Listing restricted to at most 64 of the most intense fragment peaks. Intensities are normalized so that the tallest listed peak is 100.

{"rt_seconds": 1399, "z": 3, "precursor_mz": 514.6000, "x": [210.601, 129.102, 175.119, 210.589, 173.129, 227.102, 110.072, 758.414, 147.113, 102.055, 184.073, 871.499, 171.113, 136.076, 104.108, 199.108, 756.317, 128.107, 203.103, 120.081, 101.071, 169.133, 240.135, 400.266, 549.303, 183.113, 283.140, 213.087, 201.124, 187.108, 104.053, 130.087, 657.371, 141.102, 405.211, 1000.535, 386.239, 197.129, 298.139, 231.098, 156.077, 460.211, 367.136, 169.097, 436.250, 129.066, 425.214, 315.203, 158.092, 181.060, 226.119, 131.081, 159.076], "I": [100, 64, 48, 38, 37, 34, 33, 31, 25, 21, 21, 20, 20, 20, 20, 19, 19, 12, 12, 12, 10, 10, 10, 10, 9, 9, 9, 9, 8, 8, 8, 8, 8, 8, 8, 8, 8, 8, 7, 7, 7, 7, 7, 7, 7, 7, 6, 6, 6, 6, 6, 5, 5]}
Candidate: VTEDPELTEQPKR, probability 0.99
Mods: none
Error: +3.2 ppm
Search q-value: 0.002
Order not shown by the fragments: V1-T2, E3-D4, E9-Q10, P11-K12
Ion assignments: 101.071 = imm Q | 102.055 = imm E | 158.092 = y1-NH3 | 173.129 = a2 | 175.119 = y1 | 183.113 = b2-H2O | 201.124 = b2 | 400.266 = y3 | 436.250 = y7++ | 549.303 = y9++ | 657.371 = y5 | 758.414 = y6 | 871.499 = y7 | 1000.535 = y8

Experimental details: Taxonomy: Macrostomum lignano. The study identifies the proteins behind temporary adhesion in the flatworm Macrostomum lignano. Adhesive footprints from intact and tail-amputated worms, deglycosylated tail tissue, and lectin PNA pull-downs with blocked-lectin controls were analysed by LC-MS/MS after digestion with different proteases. Sample details: strain: DV1; material: tail tissue; extract: deglycosylated. Proteolysis was carried out with trypsin. The instrument was Q Exactive, and the fragmentation method was HCD.